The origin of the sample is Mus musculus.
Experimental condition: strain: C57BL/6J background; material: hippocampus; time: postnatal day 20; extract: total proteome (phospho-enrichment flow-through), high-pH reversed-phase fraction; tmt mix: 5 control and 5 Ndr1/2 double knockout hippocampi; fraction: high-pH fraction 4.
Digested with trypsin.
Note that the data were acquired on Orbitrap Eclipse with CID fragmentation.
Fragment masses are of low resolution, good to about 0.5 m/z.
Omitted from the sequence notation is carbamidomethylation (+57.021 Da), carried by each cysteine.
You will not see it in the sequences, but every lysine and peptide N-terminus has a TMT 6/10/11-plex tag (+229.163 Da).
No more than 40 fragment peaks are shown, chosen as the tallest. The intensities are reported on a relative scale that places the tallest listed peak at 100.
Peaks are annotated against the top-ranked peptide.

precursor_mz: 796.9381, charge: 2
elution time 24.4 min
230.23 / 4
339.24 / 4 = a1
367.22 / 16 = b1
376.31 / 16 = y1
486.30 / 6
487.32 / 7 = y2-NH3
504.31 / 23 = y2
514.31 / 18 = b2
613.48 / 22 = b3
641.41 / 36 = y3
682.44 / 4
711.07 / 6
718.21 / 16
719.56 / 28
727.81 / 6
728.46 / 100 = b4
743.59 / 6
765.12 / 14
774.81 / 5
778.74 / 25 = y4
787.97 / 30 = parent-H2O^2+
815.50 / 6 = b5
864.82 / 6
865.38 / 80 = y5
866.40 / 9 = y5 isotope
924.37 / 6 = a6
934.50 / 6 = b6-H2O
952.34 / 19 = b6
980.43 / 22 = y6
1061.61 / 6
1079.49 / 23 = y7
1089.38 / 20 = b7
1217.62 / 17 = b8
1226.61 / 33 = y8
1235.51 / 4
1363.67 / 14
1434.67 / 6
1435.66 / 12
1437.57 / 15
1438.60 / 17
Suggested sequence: HFVDSHHQK
How sure: near certain
Mods: only the fixed ones; Monoisotopic mass: 1591.8625 Da; Bond coverage: 8 of 8; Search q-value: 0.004; From protein: Staphylococcal nuclease domain-containing protein 1 (Snd1, Q78PY7); Protein positions: 185-193; Observed mass: 1591.862 Da